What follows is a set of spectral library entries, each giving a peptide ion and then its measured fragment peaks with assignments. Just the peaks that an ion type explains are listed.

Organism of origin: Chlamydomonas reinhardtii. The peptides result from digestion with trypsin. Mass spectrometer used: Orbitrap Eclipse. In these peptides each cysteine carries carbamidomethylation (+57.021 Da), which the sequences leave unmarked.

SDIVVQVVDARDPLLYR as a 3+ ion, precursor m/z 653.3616
175.071 31 a2
175.119 52 y1
185.165 46 int IV-CO
203.066 82 b2
213.160 40 int IV
228.134 41 int VQ
288.155 55 a3
316.150 304 b3
387.223 60 a4
415.219 200 b4
502.288 353 y8(2+)
514.287 59 b5
559.801 79 y9(2+)
609.335 160 y10(2+)
658.870 256 y11(2+)
661.403 409 y5
713.892 45 y12-H2O(2+)
714.388 72 y12-NH3(2+)
722.899 532 y12(2+)
772.433 999 y13(2+)
821.967 776 y14(2+)
878.509 147 y15(2+)
Match confidence: 0.99

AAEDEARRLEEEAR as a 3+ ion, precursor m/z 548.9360
175.119 185 y1
246.156 677 y2
450.219 92 b8(2+)
458.564 292 y11(3+)
504.241 92 y4
542.934 128 precursor-H2O(3+)
543.264 158 precursor-NH3(3+)
565.307 114 y9(2+)
571.284 117 b10(2+)
621.315 125 y10-NH3(2+)
635.805 115 b11(2+)
678.828 203 y11-NH3(2+)
700.326 999 b12(2+)
735.844 133 b13(2+)
743.350 391 y12-NH3(2+)
746.368 104 y6
751.863 98 y12(2+)
778.868 275 y13-NH3(2+)
Match confidence: 0.99

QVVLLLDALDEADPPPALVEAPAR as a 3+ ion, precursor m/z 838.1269
175.119 70 y1
228.134 60 b2
245.076 61 int DE
316.114 42 int DEA
327.203 54 b3
343.209 45 y3
440.287 43 b4
462.269 45 y9(2+)
510.795 274 y10(2+)
536.343 47 b5-NH3
553.370 82 b5
559.322 999 y11(2+)
616.836 47 y12(2+)
642.355 75 y6
666.454 69 b6
781.481 59 b7
852.517 103 b8
923.530 190 y9
1020.582 200 y10
1080.629 45 b10
1117.635 507 y11
1232.664 77 y12
1395.738 112 b13
Match confidence: 0.99